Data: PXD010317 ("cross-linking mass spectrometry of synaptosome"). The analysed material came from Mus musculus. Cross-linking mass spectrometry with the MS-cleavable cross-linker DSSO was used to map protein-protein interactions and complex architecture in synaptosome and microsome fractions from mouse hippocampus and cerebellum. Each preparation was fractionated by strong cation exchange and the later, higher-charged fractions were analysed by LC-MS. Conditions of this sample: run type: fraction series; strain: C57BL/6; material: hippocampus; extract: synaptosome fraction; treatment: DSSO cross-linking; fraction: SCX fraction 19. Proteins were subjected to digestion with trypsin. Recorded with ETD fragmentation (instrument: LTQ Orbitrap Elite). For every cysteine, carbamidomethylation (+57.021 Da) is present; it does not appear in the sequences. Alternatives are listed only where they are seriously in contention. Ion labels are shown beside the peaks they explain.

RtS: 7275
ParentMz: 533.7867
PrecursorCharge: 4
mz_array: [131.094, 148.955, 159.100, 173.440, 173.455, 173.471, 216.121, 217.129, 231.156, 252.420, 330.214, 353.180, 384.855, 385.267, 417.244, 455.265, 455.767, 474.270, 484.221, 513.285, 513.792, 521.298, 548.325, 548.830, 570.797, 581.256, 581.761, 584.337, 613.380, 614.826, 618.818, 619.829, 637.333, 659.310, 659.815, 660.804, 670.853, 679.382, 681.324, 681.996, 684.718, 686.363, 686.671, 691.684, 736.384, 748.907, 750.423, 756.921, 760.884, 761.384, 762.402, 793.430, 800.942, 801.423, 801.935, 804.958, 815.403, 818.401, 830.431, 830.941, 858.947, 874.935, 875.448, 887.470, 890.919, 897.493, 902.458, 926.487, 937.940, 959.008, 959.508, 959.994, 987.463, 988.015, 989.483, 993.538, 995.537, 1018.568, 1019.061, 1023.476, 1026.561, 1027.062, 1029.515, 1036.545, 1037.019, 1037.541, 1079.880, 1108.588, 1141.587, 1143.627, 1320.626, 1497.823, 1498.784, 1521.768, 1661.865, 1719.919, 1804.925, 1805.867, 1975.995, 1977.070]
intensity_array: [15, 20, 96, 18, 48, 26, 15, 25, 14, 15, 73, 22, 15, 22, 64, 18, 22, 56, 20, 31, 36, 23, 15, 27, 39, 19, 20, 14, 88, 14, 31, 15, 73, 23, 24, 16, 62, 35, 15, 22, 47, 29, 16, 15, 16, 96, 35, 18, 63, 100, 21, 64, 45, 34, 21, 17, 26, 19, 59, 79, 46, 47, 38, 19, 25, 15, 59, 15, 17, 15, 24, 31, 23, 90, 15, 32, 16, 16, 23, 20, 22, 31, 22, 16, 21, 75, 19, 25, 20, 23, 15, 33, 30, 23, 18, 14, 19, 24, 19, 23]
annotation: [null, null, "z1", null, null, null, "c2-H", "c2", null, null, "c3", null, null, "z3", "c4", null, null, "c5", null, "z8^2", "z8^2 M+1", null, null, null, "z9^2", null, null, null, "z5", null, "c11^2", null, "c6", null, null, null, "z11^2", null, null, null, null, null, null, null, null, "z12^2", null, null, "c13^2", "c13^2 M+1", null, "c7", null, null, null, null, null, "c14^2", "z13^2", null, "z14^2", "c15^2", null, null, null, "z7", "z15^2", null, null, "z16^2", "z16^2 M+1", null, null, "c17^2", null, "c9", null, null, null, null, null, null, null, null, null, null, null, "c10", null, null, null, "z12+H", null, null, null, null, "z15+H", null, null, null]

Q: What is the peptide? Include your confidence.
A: QALSGYRLSDQFHDILIR (98%)

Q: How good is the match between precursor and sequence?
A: Calculated m/z 533.7866 implies an error of +0.1 ppm.

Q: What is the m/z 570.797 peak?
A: Ion z9^2 is the peak at m/z 570.797: the last 9 residues (DQFHDILIR), charge 2+.

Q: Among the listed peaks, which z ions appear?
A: z1, z3, z5, z7, z8, z9, z11, z12, z13, z14, z15 and z16.

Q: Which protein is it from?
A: Isoform 2 of Programmed cell death protein 6 (Pdcd6, P12815-2), residues 117 to 134.